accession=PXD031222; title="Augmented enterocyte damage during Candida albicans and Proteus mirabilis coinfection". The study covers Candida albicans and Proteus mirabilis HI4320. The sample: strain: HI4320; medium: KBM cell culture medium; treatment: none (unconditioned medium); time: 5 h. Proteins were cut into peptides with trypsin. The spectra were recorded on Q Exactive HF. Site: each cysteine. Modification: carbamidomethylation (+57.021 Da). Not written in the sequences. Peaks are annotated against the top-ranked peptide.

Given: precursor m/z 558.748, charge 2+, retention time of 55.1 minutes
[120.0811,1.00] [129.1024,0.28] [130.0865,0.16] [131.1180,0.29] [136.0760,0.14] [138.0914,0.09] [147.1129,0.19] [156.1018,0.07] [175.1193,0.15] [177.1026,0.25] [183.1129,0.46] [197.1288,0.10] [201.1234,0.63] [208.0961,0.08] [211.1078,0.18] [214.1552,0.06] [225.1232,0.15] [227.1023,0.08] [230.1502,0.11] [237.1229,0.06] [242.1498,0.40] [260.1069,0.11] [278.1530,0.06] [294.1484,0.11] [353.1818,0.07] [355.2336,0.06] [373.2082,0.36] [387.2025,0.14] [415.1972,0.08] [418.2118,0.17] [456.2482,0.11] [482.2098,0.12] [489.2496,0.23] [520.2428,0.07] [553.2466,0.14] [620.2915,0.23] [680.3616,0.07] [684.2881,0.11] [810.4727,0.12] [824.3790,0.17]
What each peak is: 120.0811: imm. F; 129.1024: y1-H2O; 130.0865: y1-NH3; 147.1129: y1; 201.1234: a2; 211.1078: b2-H2O; 260.1069: internal-MAG; 278.1530: y2; 415.1972: b4-H2O; 418.2118: y4-CH4SO; 482.2098: y4; 489.2496: y5-CH4SO; 553.2466: y5; 620.2915: y6-CH4SO; 684.2881: y6; 824.3790: y8-CH4SO
Assignment: EVGFMAGM[Oxidation]MK [0.50]; EVGFMAGMM[Oxidation]K [0.45]
Positional isomers that this scan does not fully resolve.
Protein: Glutamate dehydrogenase (gdhA, B4F018) | Protein positions: 175-184 | Organism: Proteus mirabilis